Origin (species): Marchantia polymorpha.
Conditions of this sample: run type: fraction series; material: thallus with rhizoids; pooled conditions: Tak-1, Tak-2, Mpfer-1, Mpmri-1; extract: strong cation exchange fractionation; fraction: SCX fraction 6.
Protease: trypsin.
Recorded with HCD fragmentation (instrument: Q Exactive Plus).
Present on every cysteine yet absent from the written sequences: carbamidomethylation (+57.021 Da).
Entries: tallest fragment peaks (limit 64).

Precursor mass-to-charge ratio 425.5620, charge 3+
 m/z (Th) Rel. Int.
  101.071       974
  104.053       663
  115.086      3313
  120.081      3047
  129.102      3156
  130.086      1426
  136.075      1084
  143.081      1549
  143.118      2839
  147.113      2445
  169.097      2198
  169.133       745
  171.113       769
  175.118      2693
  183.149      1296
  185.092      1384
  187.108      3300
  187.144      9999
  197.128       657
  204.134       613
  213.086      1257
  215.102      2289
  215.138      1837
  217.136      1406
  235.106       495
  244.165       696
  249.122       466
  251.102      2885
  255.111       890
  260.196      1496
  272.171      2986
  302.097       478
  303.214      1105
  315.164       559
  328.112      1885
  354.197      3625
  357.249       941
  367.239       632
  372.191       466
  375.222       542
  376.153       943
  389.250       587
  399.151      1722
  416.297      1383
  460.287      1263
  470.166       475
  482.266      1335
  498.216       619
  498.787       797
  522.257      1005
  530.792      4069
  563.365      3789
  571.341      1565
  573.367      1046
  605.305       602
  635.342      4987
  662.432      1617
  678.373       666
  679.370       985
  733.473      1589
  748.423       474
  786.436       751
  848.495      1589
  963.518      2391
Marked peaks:
175.118 → y1
303.214 → y2
416.297 → y3
563.365 → y4
662.432 → y5
733.473 → y6
367.239 → y6^2+
848.495 → y7
963.518 → y8
482.266 → y8^2+
530.792 → y9^2+
354.197 → y9^3+
215.102 → b2
187.108 → a2
302.097 → internal-DDA
328.112 → internal-DPD
399.151 → internal-PDDA
498.216 → internal-PDDAV
120.081 → immonium F
Ranking:
#1 VDPDDAVFLKR: 99%
Modifications: none
Calculated monoisotopic mass: 1273.6667 Da
Mass error: -1.9 ppm
Bonds covered: 9 of 10
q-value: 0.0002
Observed mass: 1273.664 Da
Residues the ladder does not order: V1-D2